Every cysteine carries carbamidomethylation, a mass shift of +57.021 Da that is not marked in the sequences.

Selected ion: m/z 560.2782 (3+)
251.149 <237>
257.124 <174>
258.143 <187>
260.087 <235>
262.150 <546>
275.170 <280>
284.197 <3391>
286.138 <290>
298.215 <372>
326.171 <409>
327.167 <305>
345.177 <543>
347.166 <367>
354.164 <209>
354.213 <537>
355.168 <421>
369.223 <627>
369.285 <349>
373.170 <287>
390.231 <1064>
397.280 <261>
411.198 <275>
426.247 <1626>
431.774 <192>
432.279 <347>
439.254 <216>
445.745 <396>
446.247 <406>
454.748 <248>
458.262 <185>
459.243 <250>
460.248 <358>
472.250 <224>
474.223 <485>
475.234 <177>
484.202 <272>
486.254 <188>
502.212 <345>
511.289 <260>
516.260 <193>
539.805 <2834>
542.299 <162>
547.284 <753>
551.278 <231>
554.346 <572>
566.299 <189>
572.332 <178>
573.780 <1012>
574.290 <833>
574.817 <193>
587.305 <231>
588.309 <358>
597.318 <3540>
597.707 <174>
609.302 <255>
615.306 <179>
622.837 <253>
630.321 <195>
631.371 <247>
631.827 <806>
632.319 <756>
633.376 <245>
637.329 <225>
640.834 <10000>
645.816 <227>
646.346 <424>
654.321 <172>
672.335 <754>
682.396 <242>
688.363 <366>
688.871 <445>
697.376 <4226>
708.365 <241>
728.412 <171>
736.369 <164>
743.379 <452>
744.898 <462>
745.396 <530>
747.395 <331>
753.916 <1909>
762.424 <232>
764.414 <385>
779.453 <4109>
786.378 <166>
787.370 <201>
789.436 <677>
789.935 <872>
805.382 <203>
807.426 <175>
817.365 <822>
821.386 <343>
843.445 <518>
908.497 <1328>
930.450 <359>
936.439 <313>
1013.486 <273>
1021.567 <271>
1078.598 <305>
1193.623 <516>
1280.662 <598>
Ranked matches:
#1 AGGAYLPLDPDHPAER 0.90
Theoretical neutral mass: 1677.8111 Da
Precursor error: +1.0 ppm
Intensity explained: 4%
Protein: Non-ribosomal peptide synthase (MXAN_4595, Q1D3L0)
Observed mass: 1677.813 Da
Residues whose order the peaks leave open: A1-A4, Y5-L6, L8-D9, P10-D11, P13-R16
Peak identities: b4 (257.124), y6-NH3++ (354.164), y7++ (411.198), y4 (472.250), y10++ (573.780), y5 (609.302), b7 (630.321), y7 (821.386)

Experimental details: Source organism: Myxococcus xanthus DK 1622. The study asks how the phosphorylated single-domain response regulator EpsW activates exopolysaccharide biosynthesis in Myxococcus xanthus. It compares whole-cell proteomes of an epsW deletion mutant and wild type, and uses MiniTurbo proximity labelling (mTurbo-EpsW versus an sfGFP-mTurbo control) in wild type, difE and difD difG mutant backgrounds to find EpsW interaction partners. Sample conditions: strain: DK1622 background; material: cells. Protease used: trypsin. Run on Orbitrap Exploris 480, fragmented with HCD.